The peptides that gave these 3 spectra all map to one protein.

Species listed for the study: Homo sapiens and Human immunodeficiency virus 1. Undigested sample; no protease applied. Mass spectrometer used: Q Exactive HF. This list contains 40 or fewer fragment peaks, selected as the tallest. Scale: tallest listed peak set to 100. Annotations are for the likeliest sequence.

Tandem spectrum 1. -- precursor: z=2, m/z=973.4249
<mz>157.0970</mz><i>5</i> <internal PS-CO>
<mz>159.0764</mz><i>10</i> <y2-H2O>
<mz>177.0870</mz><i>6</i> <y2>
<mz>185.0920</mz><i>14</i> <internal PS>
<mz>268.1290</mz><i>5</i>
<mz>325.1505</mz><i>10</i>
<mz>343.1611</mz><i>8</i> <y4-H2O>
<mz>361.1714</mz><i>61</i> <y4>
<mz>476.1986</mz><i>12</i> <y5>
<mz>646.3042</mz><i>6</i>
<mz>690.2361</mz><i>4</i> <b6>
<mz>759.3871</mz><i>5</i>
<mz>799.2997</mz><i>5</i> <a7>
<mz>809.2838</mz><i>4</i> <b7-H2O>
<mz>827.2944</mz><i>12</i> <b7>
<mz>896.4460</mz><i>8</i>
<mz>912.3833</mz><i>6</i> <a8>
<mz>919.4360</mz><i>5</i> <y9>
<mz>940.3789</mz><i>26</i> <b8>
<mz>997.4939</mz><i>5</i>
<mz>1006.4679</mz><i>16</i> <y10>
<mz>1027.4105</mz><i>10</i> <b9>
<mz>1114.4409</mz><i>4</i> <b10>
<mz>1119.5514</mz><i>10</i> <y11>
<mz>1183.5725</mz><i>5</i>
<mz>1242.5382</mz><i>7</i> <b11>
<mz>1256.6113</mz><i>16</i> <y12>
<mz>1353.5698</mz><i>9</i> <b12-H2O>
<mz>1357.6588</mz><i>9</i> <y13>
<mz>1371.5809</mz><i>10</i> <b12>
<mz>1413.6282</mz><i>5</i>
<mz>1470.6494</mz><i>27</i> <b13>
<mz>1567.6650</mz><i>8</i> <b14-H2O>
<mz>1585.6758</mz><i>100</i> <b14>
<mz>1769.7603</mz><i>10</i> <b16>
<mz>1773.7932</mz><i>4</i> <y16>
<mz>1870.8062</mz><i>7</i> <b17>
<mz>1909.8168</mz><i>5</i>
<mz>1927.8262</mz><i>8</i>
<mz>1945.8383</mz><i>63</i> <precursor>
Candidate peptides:
#1 GDDDWTHLSSKEVDPSTG, 99%

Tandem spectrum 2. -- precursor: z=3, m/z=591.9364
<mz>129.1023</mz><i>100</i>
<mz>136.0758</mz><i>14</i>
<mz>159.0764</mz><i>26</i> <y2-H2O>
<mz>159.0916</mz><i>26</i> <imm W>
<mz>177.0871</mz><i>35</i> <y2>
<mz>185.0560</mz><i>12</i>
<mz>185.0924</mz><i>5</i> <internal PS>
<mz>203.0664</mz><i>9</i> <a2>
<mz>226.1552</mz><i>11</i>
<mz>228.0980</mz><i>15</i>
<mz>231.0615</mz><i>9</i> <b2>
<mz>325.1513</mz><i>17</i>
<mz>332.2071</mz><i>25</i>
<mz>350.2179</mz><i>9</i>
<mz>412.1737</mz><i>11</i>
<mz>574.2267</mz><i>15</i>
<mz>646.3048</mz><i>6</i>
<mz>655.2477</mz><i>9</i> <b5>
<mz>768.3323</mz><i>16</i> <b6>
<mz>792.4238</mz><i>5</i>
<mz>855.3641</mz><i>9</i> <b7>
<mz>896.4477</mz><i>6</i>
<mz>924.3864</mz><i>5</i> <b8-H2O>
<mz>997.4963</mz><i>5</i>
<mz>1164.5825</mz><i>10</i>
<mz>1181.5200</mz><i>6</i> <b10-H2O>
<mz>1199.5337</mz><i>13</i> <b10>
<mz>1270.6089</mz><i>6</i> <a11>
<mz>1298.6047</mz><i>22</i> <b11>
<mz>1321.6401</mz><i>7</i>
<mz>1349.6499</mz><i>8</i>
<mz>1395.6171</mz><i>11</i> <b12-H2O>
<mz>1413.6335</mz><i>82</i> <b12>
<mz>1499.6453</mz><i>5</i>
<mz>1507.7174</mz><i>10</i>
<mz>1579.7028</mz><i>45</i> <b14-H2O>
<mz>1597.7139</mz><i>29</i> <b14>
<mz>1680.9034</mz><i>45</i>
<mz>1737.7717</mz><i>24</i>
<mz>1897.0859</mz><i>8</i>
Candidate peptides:
#1 DDWTHLSSKEVDPSTG, 99%

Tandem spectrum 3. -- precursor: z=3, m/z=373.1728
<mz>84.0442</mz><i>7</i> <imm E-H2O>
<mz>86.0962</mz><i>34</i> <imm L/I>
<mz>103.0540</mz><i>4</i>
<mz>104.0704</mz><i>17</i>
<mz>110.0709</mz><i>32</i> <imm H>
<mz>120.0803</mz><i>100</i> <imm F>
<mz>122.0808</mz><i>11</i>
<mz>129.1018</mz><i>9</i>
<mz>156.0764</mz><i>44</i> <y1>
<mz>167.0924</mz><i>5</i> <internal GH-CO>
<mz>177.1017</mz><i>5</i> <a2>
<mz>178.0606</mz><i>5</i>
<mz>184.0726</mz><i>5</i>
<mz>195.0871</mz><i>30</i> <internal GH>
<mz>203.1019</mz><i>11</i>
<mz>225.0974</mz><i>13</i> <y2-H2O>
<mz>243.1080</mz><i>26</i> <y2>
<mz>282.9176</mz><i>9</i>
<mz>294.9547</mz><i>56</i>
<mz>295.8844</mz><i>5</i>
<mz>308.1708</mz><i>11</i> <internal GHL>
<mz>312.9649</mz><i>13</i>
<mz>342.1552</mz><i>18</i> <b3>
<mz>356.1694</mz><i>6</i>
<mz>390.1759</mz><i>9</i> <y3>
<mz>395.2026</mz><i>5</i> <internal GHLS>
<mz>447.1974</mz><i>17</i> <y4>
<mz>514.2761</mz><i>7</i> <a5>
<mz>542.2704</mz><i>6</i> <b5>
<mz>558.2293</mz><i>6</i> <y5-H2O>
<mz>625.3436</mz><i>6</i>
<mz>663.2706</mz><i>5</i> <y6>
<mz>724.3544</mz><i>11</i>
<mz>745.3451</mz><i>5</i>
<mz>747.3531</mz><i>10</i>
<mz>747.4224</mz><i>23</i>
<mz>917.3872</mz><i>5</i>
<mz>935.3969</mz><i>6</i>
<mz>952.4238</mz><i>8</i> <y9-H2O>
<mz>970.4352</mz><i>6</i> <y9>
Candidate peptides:
#1 FGHLSEGFSH, 99%

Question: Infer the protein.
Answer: Sequestosome-1 (SQSTM1, Q13501, Homo sapiens).

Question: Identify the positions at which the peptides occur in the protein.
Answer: FGHLSEGFSH (172-181), GDDDWTHLSSKEVDPSTG (334-351), DDWTHLSSKEVDPSTG (336-351).

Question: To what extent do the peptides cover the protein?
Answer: 28 out of 440 residues (6%).